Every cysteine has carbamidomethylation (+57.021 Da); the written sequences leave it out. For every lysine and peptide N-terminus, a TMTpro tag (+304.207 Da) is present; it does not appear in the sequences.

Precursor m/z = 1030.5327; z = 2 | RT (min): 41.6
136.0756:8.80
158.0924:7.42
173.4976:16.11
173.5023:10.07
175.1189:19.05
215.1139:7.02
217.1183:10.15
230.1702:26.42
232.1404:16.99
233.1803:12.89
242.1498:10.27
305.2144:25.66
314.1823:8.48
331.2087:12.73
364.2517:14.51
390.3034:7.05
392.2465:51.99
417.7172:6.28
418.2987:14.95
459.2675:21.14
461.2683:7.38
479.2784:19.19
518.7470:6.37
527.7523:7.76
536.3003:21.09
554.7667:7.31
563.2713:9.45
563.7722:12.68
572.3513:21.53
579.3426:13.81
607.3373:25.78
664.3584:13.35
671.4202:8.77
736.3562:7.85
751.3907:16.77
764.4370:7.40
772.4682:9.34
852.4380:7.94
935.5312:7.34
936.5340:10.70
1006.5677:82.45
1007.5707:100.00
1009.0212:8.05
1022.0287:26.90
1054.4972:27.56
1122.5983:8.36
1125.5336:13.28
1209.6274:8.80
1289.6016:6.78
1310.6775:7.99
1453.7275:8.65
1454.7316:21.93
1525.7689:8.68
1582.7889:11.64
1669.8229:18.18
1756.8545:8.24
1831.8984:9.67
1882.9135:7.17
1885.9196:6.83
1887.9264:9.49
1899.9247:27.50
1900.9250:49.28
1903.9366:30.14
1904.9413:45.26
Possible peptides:
* SSGAGSTSDAYTVIQVGR: 99%
Modified residues: only the fixed ones; Precursor error: +0.1 ppm; Intensity explained: 58%; From protein: Rab11 family-interacting protein 5 (Rab11fip5, A0A0G2K1W1); Position in protein: 35-52; Precursor neutral mass: 2059.051 Da
Fragment ions:
m/z 175.1189: y(1) +R
m/z 232.1404: y(2) +G
m/z 331.2087: y(3) +V
m/z 459.2675: y(4) +Q
m/z 572.3513: y(5) +I
m/z 671.4202: y(6) +V
m/z 772.4682: y(7) +T
m/z 935.5312: y(8) +Y
m/z 1006.5677: y(9) +A
m/z 1453.7275: y(14)
m/z 392.2465: b(1) +S
m/z 479.2784: b(2) +S
m/z 536.3003: b(3) +G
m/z 607.3373: b(4) +A
m/z 664.3584: b(5) +G
m/z 751.3907: b(6) +S
m/z 852.4380: b(7) +T
m/z 1054.4972: b(9) +SD
m/z 1125.5336: b(10) +A
m/z 158.0924: y(1)-17
m/z 215.1139: y(2)-17
m/z 314.1823: y(3)-17
m/z 461.2683: b(2)-18
m/z 364.2517: a(1)
m/z 579.3426: a(4)
m/z 1022.0287: precursor-17^2+
m/z 242.1498: internal-IQ
m/z 136.0756: immonium Y
m/z 305.2144: intact tag
m/z 1007.5707: y(9) 13C

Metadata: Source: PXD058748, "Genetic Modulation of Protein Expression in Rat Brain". This sample is of Rattus norvegicus origin. The sample: material: whole brain. Proteins were proteolysed with trypsin. Mass spectrometer: Orbitrap Fusion. Fragmentation method: HCD.